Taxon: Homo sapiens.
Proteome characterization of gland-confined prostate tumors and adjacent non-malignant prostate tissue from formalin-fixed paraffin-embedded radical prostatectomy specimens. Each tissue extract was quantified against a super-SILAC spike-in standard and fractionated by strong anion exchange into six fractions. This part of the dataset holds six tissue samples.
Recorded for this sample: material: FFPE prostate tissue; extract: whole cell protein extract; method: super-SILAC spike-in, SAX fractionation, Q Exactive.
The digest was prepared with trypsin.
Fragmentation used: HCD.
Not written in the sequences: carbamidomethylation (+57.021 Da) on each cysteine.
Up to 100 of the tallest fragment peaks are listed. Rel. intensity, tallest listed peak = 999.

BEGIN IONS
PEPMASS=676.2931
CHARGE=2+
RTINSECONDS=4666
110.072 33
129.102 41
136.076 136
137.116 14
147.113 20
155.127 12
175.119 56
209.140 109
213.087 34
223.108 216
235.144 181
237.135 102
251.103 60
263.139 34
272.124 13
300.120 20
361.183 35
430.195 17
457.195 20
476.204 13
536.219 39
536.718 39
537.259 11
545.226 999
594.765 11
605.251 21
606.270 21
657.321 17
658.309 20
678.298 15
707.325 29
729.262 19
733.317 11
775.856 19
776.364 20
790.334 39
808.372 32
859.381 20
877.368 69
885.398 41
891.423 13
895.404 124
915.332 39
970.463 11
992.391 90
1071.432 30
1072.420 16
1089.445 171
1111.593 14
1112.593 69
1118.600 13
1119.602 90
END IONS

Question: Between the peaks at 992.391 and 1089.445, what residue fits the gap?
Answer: The gap is 97.054, which matches proline (P), residue mass 97.053.

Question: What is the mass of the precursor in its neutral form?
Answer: In daltons, 1350.572, from (m/z − 1.00728) × 2.

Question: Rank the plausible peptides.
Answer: YVPN(deam)SGQEDADR - 99%

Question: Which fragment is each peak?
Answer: 136.076 immonium Y, 175.119 y1, 213.087 PN(deam) internal, 235.144 a2, 263.139 b2, 300.120 PN(deam)S internal, 361.183 y3, 536.219 y10-H2O(2+), 536.718 y10-NH3(2+), 545.226 y10(2+), 594.765 y11(2+), 605.251 y5, 733.317 y6, 790.334 y7, 877.368 y8, 992.391 y9, 1071.432 y10-H2O, 1072.420 y10-NH3, 1089.445 y10